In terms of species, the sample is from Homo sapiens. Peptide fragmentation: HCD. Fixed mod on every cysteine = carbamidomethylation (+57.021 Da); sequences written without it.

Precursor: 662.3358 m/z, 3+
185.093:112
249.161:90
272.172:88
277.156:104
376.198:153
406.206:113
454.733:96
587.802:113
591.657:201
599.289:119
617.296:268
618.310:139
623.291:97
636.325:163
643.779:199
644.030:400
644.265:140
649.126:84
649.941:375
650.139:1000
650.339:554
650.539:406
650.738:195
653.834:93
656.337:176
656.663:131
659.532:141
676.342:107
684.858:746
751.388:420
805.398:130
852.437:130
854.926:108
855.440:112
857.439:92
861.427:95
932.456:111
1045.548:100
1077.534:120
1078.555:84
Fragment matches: 185.093 = b2; 376.198 = y7^2+; 587.802 = y11^2+; 599.289 = b6-H2O; 617.296 = b6; 636.325 = y12^2+; 656.337 = prec-H2O^3+; 656.663 = prec-NH3^3+; 676.342 = y13-NH3^2+; 684.858 = y13^2+; 751.388 = y7; 852.437 = y8; 857.439 = y16^2+; 1077.534 = y10
Best hit: SPSPFTPPPPQTPSPHGTR [fairly high]
Elemental formula: C89H133N25O27; Calculated monoisotopic mass: 1983.9803 Da; Backbone bonds with an ion: 8 of 18; Protein match: Son of sevenless homolog 1 (SOS1, Q07889); Taxon: Homo sapiens; Order taken from the database: S1-P2, P4-T6, P10-Q11, P13-R19